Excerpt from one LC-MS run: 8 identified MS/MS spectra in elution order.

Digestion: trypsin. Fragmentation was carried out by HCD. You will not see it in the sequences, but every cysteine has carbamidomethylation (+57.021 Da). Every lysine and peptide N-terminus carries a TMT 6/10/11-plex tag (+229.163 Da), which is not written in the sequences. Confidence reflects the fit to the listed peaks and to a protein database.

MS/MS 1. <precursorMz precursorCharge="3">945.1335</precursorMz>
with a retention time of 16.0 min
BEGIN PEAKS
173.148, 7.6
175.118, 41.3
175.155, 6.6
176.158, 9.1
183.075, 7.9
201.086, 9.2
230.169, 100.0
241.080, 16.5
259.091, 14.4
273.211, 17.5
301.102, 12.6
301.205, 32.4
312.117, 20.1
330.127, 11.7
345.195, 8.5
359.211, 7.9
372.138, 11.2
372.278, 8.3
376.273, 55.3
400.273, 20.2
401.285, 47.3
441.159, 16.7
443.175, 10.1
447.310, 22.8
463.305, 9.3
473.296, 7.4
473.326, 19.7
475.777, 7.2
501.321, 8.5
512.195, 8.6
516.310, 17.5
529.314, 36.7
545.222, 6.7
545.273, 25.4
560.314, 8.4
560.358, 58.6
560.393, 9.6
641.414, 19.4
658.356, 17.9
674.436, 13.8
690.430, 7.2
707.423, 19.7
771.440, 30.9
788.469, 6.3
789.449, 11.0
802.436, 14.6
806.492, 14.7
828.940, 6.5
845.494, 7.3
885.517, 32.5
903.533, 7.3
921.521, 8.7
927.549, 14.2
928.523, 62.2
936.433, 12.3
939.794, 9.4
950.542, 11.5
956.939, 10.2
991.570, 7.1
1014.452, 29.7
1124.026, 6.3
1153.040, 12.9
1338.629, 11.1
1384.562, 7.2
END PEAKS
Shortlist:
1. AVEPSQENGAREENGDDVFPSK, 90%
Fragment matches:
whole tag 230.17
a1+ 273.21
b1+ 301.21
int(DDV) 330.13
a2+ 372.28
y1+ 376.27
b2+ 400.27
y2+ 463.31
a3+ 501.32
b3+ 529.31
y3+ 560.36
y4+ 707.42
y5+ 806.49
y6+ 921.52
b16++ 956.94
b17++ 1014.45
y19++ 1153.04

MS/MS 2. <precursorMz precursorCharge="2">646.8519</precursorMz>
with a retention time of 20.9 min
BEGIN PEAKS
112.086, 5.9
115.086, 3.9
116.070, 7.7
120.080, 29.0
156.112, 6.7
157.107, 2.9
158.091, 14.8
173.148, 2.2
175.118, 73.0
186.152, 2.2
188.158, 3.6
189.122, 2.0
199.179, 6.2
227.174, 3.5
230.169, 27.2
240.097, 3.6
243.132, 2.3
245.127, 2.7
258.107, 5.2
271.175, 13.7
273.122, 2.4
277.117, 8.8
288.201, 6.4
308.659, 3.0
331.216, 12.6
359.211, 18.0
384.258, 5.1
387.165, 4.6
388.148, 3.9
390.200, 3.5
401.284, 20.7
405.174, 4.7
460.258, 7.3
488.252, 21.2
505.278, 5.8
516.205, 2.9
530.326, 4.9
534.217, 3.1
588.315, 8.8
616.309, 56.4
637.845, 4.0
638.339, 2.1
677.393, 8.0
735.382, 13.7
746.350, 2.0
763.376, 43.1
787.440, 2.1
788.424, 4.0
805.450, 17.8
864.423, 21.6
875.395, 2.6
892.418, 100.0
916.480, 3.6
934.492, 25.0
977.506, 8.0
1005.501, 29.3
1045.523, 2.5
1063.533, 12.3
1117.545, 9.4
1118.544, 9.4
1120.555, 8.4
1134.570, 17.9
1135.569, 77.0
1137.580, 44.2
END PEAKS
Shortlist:
1. EEQFELLR, 99%
Fragment matches:
imm R-NH3 112.09
imm F 120.08
y1-H2O+ 157.11
y1-NH3+ 158.09
y1+ 175.12
int(LL-CO) 199.18
int(LL) 227.17
whole tag 230.17
int(EQ-H2O) 240.10
int(EL) 243.13
int(EQ) 258.11
y2-NH3+ 271.18
int(FE) 277.12
y2+ 288.20
a1+ 331.22
b1+ 359.21
y3-NH3+ 384.26
int(EQF-H2O) 387.17
int(FEL) 390.20
y3+ 401.28
int(EQF) 405.17
a2+ 460.26
b2+ 488.25
y4+ 530.33
int(EQFE) 534.22
a3+ 588.32
b3+ 616.31
precursor-H2O++ 637.85
precursor-NH3++ 638.34
y5+ 677.39
a4+ 735.38
b4-NH3+ 746.35
b4+ 763.38
y6-H2O+ 787.44
y6-NH3+ 788.42
y6+ 805.45
a5+ 864.42
b5-NH3+ 875.40
b5+ 892.42
y7-H2O+ 916.48
y7+ 934.49
a6+ 977.51
b6+ 1005.50

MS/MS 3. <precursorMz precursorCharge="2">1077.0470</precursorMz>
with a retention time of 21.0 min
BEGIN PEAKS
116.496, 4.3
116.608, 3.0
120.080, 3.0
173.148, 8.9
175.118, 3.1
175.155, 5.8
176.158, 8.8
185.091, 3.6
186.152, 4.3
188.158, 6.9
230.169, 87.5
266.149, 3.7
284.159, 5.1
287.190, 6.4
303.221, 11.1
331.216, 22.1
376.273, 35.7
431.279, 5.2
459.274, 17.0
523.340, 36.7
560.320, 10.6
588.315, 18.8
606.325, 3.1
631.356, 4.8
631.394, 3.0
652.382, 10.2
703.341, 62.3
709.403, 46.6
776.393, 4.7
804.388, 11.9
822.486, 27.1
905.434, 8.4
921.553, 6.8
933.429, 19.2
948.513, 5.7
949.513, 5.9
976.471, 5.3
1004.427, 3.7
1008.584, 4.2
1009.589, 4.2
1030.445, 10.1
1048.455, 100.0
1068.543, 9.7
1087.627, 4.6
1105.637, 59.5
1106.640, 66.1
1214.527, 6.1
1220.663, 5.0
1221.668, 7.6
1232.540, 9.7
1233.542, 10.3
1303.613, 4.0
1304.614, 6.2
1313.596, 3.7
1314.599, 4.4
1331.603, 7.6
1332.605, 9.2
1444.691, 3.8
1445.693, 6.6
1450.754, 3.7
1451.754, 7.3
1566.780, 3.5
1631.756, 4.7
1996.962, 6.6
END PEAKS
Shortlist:
1. TQEDTEDPSVIGEFK, 99%
Fragment matches:
imm F 120.08
int(PS) 185.09
whole tag 230.17
int(PSV-H2O) 266.15
int(PSV) 284.16
a1+ 303.22
b1+ 331.22
y1+ 376.27
a2+ 431.28
b2+ 459.27
y2+ 523.34
a3+ 560.32
b3+ 588.32
y3+ 652.38
b4+ 703.34
y4+ 709.40
a5+ 776.39
b5+ 804.39
y5+ 822.49
a6+ 905.43
y6+ 921.55
b6+ 933.43
y7+ 1008.58
y7+ M+1 1009.59
b7-H2O+ 1030.45
b7+ 1048.46
precursor-NH3++ 1068.54
y8-H2O+ 1087.63
y8+ 1105.64
y8+ M+1 1106.64
b9-H2O+ 1214.53
y9+ 1220.66
b9+ 1232.54
b9+ M+1 1233.54
a10+ 1303.61
a10+ M+1 1304.61
b10-H2O+ 1313.60
b10-H2O+ M+1 1314.60
b10+ 1331.60
b10+ M+1 1332.61
b11+ 1444.69
b11+ M+1 1445.69
y11+ 1450.75

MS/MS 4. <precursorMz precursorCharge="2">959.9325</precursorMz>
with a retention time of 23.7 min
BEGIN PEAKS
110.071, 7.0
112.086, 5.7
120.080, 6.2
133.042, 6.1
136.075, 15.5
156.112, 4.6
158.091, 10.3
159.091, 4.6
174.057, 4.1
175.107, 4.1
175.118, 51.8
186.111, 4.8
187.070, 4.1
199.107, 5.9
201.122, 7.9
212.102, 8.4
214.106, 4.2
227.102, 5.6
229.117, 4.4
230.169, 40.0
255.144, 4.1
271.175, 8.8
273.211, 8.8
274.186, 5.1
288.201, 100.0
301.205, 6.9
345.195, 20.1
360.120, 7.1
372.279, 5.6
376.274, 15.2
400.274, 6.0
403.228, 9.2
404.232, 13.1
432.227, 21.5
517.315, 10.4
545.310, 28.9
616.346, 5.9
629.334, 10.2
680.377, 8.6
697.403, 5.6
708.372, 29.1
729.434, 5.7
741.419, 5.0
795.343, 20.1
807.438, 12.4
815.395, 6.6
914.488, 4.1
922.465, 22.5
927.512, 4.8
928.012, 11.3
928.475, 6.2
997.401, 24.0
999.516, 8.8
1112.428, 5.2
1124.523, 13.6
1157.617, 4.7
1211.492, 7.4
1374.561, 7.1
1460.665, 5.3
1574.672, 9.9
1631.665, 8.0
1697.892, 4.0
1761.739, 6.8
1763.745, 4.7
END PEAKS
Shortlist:
1. DSLYVDSDCTMDIR, 99%
Fragment matches:
imm R-NH3 112.09
imm C(cam) 133.04
imm Y 136.08
y1-NH3+ 158.09
y1+ 175.12
int(SL) 201.12
int(DI) 229.12
whole tag 230.17
y2-NH3+ 271.18
y2+ 288.20
b1+ 345.20
y3+ 403.23
a2+ 404.23
b2+ 432.23
a3+ 517.32
b3+ 545.31
a4+ 680.38
b4+ 708.37
y6+ 795.34
b5+ 807.44
b6+ 922.47
y8+ 997.40
y9+ 1112.43
b8+ 1124.52
y10+ 1211.49
y11+ 1374.56
y13+ 1574.67
b12+ 1631.67

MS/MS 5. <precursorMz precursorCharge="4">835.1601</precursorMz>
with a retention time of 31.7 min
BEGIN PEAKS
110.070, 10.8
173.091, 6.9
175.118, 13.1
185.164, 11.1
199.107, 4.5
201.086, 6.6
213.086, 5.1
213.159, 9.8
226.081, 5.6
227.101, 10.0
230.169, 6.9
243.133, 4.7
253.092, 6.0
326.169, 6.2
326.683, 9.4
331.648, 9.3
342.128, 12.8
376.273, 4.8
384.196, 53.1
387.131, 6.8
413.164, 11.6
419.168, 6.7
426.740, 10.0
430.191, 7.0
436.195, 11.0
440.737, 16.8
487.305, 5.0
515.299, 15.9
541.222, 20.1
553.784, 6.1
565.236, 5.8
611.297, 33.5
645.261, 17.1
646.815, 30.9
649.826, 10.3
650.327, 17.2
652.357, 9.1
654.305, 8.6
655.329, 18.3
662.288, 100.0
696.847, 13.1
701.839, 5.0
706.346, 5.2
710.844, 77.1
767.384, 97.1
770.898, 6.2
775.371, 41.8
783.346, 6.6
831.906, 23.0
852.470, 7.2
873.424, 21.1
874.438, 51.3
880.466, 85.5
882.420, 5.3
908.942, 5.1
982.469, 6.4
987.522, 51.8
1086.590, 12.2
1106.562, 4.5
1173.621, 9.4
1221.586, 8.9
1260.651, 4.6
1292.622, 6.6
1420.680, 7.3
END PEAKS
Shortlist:
1. DGIHDIPEDAQLETAENSSVIVIPECTR, 99%
Fragment matches:
imm H 110.07
int(TA) 173.09
y1+ 175.12
int(VI-CO) 185.16
int(PE-CO) 199.11
int(AE) 201.09
int(VI) 213.16
int(PE) 227.10
whole tag 230.17
int(LE) 243.13
int(HD) 253.09
int(DIP) 326.17
b4++ 326.68
y5++ 331.65
int(PED) 342.13
b5++ 384.20
int(PEC) 387.13
int(PEDA) 413.16
y3-NH3+ 419.17
y3+ 436.20
b6++ 440.74
a3+ 487.31
b3+ 515.30
int(PEDAQ) 541.22
b8++ 553.78
y4+ 565.24
b9++ 611.30
y5-NH3+ 645.26
b10++ 646.82
b4+ 652.36
int(PEDAQL) 654.31
y5+ 662.29
b11-H2O++ 701.84
b11++ 710.84
b5+ 767.38
y6+ 775.37
b13++ 831.91
a6+ 852.47
b14-H2O++ 873.42
y7+ 874.44
b6+ 880.47
b15-H2O++ 908.94
b16++ 982.47
y8+ 987.52
y9+ 1086.59
b8+ 1106.56
y10+ 1173.62
b9+ 1221.59
y11+ 1260.65
b10+ 1292.62
b11+ 1420.68

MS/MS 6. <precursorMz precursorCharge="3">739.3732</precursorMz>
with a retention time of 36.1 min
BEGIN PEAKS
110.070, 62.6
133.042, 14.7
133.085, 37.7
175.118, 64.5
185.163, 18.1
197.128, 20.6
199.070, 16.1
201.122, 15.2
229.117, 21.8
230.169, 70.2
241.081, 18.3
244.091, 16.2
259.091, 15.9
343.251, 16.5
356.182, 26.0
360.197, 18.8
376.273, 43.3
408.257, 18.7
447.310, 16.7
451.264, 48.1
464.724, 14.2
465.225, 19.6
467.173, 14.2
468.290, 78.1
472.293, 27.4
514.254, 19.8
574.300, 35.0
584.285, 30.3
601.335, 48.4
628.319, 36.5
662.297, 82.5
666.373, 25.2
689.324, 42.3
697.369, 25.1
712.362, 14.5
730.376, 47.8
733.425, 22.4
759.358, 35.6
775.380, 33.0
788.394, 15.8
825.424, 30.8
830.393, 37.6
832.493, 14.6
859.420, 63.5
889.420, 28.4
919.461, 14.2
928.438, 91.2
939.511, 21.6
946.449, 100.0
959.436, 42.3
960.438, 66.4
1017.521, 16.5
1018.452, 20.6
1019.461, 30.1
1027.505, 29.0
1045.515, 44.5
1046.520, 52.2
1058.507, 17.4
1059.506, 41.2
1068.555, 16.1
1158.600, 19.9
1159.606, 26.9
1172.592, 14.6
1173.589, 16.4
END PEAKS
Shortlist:
1. LEEEESVLVEAMCPPVR, 99%
Fragment matches:
imm C(cam) 133.04
y1+ 175.12
int(PV) 197.13
int(VE-CO) 201.12
int(VE) 229.12
whole tag 230.17
int(EE-H2O) 241.08
int(EE) 259.09
b1+ 343.25
y4-NH3+ 451.26
y4+ 468.29
b2+ 472.29
b3+ 601.34
y5+ 628.32
b4-H2O+ 712.36
b4+ 730.38
y6+ 759.36
y7+ 830.39
b5+ 859.42
b6-H2O+ 928.44
b6+ 946.45
y8+ 959.44
a7+ 1017.52
b7-H2O+ 1027.51
b7+ 1045.52
b7+ M+1 1046.52
y9+ 1058.51
b8+ 1158.60
b8+ M+1 1159.61

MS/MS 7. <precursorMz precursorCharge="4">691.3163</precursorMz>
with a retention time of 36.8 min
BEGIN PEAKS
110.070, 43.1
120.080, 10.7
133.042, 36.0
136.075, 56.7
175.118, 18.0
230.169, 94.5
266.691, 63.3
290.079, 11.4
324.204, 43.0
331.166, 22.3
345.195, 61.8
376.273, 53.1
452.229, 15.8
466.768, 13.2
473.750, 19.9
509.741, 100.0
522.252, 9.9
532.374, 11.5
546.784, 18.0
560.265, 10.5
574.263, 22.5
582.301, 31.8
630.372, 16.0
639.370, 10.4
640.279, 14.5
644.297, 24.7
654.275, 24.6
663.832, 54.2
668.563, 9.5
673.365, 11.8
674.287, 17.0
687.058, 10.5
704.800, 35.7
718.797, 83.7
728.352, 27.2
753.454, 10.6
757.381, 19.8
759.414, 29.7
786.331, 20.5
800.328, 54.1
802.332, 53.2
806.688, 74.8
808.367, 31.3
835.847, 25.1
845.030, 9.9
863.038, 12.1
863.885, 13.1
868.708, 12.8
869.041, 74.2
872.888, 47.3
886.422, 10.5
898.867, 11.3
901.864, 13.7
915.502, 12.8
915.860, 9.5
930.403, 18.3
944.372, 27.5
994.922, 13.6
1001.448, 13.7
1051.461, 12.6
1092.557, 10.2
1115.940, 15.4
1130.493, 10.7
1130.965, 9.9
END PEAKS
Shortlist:
1. DCRLEDECEYACGVEDRK, 99%
Fragment matches:
imm C(cam) 133.04
imm Y 136.08
whole tag 230.17
y2++ 266.69
int(EC) 290.08
y3++ 324.20
b3++ 331.17
b1+ 345.20
y1+ 376.27
b5++ 452.23
y6++ 466.77
b6++ 509.74
y2+ 532.37
y7++ 546.78
b7++ 574.26
y8++ 582.30
y3-NH3+ 630.37
b3-NH3+ 644.30
b8++ 654.28
y9++ 663.83
precursor-NH3++++ 687.06
b9++ 718.80
y10++ 728.35
b4-NH3+ 757.38
y4-NH3+ 759.41
b10++ 800.33
y17+++ 806.69
y11++ 808.37
b11++ 835.85
y12-H2O++ 863.89
y12++ 872.89
b5-NH3+ 886.42
y6-NH3+ 915.50
b12++ 915.86
y13++ 930.40
b13++ 944.37
y14++ 994.92
b6-NH3+ 1001.45
y15++ 1051.46
y7+ 1092.56
b16++ 1115.94
b7-NH3+ 1130.49

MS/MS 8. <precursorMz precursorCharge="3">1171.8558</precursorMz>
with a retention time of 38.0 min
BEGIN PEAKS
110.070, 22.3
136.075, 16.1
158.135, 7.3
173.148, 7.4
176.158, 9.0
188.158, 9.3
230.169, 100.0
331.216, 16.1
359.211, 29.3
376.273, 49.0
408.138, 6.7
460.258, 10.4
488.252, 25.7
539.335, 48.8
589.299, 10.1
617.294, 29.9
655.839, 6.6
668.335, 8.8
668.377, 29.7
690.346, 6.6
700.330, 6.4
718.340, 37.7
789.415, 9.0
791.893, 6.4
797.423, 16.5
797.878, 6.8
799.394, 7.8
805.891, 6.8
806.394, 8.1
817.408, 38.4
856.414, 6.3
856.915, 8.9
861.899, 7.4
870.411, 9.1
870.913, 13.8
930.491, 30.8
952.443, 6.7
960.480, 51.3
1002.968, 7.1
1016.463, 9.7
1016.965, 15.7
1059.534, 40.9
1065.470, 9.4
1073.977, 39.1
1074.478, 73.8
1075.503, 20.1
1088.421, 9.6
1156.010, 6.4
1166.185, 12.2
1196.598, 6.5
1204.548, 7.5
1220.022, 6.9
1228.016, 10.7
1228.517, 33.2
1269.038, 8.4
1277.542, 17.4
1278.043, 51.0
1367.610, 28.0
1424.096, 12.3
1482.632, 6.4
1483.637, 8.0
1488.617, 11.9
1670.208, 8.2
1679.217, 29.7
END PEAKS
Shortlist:
1. EEETVLEHREEEYEDYEDYEEYK, 99%
Fragment matches:
imm H 110.07
imm Y 136.08
whole tag 230.17
a1+ 331.22
b1+ 359.21
y1+ 376.27
int(YED) 408.14
a2+ 460.26
b2+ 488.25
y2+ 539.34
a3+ 589.30
b3+ 617.29
b9-NH3++ 668.34
y3+ 668.38
a4+ 690.35
b4-H2O+ 700.33
b4+ 718.34
a5+ 789.42
y4+ 797.42
b5-H2O+ 799.39
b11++ 805.89
b11++ M+1 806.39
b5+ 817.41
b12-NH3++ 861.90
b12++ 870.41
b12++ M+1 870.91
b6+ 930.49
y5+ 960.48
b14++ 1016.46
b14++ M+1 1016.97
b7+ 1059.53
b15-NH3++ 1065.47
b15++ 1073.98
b15++ M+1 1074.48
y6+ 1075.50
precursor-NH3+++ 1166.19
b8+ 1196.60
y7+ 1204.55
b17++ 1220.02
y16++ 1228.02
b18-NH3++ 1269.04
b18++ 1277.54
b18++ M+1 1278.04
y8+ 1367.61
y9+ 1482.63
y9+ M+1 1483.64